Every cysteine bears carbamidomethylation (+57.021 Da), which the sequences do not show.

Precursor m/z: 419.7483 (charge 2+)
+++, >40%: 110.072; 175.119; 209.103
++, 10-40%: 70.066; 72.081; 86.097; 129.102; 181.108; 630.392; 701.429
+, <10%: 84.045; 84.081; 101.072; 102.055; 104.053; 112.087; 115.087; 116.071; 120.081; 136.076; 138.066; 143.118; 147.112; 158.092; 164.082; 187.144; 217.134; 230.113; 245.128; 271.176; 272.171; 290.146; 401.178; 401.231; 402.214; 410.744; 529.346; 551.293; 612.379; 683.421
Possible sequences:
* HATQILR (prob. 0.99)
PTMs: none; Intensity explained: 75%; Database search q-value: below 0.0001; Source protein: Rho guanine nucleotide exchange factor 11 (Arhgef11, Q68FM7); Location: 177-183; Measured neutral mass: 837.482 Da
Fragment matches:
m/z 175.119: y1
m/z 529.346: y4
m/z 630.392: y5
m/z 701.429: y6
m/z 209.103: b2
m/z 551.293: b5
m/z 158.092: y1-17
m/z 271.176: y2-17
m/z 612.379: y5-18
m/z 683.421: y6-18
m/z 181.108: a2
m/z 410.744: precursor-18^2+
m/z 230.113: int. TQ
m/z 84.045: imm Q-17
m/z 86.097: imm L/I
m/z 101.072: imm Q
m/z 110.072: imm H
m/z 112.087: imm R-17

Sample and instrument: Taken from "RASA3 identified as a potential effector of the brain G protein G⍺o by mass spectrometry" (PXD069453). Sample from Mus musculus. The sample: material: whole brain lysate immunoprecipitate; treatment: anti-Gαo IP, GDP; dose: 100 µM nucleotide; extract: gel plug in-gel tryptic digest. Digestion enzyme: trypsin. MS instrument: Q Exactive Plus.